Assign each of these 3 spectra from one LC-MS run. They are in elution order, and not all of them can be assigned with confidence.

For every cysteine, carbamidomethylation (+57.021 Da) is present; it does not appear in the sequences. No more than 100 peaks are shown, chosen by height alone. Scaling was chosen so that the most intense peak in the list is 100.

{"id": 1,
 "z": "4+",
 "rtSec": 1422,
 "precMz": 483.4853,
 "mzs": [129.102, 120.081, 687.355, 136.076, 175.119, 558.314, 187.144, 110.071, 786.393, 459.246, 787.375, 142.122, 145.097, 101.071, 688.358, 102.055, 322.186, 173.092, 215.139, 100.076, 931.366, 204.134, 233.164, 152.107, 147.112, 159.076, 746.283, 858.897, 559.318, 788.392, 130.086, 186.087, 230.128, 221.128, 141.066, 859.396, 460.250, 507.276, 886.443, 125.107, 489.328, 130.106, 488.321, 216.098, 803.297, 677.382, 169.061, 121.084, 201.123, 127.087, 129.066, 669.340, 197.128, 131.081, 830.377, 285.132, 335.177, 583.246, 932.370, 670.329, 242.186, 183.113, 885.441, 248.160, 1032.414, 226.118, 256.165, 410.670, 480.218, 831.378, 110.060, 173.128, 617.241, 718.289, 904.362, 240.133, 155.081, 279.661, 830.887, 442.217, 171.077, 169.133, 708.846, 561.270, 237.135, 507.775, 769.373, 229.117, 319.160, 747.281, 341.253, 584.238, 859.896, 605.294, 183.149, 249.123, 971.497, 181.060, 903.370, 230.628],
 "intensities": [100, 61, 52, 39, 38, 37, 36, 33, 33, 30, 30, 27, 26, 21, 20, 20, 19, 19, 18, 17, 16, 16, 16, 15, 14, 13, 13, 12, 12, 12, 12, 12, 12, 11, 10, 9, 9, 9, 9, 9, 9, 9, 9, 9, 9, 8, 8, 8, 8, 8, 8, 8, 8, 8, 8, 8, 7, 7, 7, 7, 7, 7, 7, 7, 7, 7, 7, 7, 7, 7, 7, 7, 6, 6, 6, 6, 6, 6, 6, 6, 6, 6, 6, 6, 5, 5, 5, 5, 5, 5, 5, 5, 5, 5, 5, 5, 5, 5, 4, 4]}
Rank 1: LTGGADRCEGQVEVHFR (firm)
Fragment ions: immonium Q (101.071); immonium E (102.055); immonium H (110.071); immonium F (120.081); immonium F M+1 (121.084); y1 (175.119); internal GGA (186.087); a2 (187.144); b2-H2O (197.128); b2 (215.139); internal TGG (216.098); y3^2 (230.128); y3^2 M+1 (230.628); y4^2 (279.661); y2 (322.186); y5-H2O^2 (335.177); y3-NH3 (442.217); y3 (459.246); y3 M+1 (460.250); y4 (558.314); y4 M+1 (559.318); y5-H2O (669.340); y5-NH3 (670.329); y5 (687.355); y5 M+1 (688.358); y11^2 (708.846); y15^2 (858.897); y15^2 M+1 (859.396); y15^2 M+2 (859.896); y8 (971.497)

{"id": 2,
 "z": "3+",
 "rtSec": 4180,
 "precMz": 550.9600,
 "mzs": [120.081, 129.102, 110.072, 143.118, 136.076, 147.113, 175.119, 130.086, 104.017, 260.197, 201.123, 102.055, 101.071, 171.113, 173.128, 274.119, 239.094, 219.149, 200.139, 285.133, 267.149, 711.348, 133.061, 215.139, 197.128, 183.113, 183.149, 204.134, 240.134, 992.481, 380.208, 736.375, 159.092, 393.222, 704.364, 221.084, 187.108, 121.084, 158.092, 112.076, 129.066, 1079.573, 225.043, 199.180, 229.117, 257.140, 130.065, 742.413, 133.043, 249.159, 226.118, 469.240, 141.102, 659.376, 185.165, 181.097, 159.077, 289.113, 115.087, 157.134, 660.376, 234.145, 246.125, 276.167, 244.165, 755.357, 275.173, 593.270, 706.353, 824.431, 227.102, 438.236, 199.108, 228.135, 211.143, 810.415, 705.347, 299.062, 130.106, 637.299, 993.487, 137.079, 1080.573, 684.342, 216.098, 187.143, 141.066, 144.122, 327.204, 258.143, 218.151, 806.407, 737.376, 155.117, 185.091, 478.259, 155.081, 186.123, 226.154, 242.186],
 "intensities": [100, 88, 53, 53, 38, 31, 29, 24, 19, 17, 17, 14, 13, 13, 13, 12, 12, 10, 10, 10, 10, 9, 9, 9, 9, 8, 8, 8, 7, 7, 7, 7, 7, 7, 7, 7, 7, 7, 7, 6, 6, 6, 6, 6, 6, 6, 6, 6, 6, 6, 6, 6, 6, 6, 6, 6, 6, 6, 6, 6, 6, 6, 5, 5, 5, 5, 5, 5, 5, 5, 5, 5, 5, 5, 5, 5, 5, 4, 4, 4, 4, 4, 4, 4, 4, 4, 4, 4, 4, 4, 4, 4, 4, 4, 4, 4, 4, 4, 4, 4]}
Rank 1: AVSSNISQKDVFDLK (good)
Fragment ions: immonium Q (101.071); immonium F (120.081); immonium F M+1 (121.084); y1-H2O (129.102); y1-NH3 (130.086); y1-H2O M+1 (130.106); a2 (143.118); a2 M+1 (144.122); y1 (147.113); b2 (171.113); b3-H2O (240.134); y2-H2O (242.186); y2 (260.197); internal SSN (289.113); y9 (1079.573); y9 M+1 (1080.573)

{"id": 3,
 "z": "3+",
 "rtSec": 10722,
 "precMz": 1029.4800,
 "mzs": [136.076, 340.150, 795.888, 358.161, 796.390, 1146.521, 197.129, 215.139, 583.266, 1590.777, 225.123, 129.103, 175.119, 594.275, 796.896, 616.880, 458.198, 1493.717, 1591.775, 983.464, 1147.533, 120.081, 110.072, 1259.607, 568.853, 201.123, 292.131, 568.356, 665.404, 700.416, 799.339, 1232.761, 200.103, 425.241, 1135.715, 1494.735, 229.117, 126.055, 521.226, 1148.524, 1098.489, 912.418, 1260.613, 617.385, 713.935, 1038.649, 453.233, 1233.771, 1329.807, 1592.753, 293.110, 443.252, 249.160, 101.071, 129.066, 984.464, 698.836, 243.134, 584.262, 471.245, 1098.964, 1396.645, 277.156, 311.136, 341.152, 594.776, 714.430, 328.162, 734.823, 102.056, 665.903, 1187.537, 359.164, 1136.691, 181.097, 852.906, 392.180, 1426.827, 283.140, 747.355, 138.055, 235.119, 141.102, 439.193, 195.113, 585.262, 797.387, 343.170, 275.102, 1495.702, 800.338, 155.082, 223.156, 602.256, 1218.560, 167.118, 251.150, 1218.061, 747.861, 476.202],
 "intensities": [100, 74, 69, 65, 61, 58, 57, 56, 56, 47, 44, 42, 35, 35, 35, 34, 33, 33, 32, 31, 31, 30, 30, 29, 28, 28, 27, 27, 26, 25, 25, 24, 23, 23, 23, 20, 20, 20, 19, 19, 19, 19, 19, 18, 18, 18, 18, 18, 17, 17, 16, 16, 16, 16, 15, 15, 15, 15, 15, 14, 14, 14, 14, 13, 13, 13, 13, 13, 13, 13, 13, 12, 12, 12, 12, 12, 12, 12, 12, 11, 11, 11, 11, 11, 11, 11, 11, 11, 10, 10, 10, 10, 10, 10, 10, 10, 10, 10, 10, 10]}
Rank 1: EIDLYQGAAQYEN(+0.98)PPHIYALTDNMYR (tentative) or EIDLYQGAAQ(+0.98)YENPPHIYALTDNMYR (speculative) or EIDLYQGAAQYENPPHIYALTDNMYR as its M+1 isotope (speculative) or EIDLYQ(+0.98)GAAQYENPPHIYALTDNMYR (speculative)
Fragment ions, taking the likeliest candidate: immonium Q (101.071); a1 (102.056); immonium H (110.072); internal GA (129.066); immonium Y (136.076); internal PP-CO (167.118); y1 (175.119); internal PP (195.113); internal AQ (200.103); internal ID-CO (201.123); a2 (215.139); internal HI-CO (223.156); b2-H2O (225.123); internal ID (229.117); y3^2 (235.119); b2 (243.134); internal LY-CO (249.160); internal HI (251.150); internal LY (277.156); y4^2 (292.131); internal QGAA (328.162); b3-H2O (340.150); b3-H2O M+1 (341.152); b3 (358.161); b3 M+1 (359.164); internal DLY (392.180); a4 (443.252); b4-H2O (453.233); b4 (471.245); y4 (583.266); y11^2 (698.836); y12^2 (747.355); y12^2 M+1 (747.861); y13^2 (795.888); y13^2 M+1 (796.390); y13^2 M+2 (796.896); y6 (799.339); y6 M+1 (800.338); y7 (912.418); y8 (983.464); y8 M+1 (984.464); y9 (1146.521); y9 M+1 (1147.533); y21-H2O^2 (1218.061); y21-H2O^2 M+1 (1218.560); y10 (1259.607); y10 M+1 (1260.613); y11 (1396.645); y12 (1493.717); y13 (1590.777); y13 M+1 (1591.775)

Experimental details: The sample originates from Homo sapiens. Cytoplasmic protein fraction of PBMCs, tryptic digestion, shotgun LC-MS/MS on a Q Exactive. Enzymatic digestion was performed using trypsin. How were the ions fragmented? By HCD.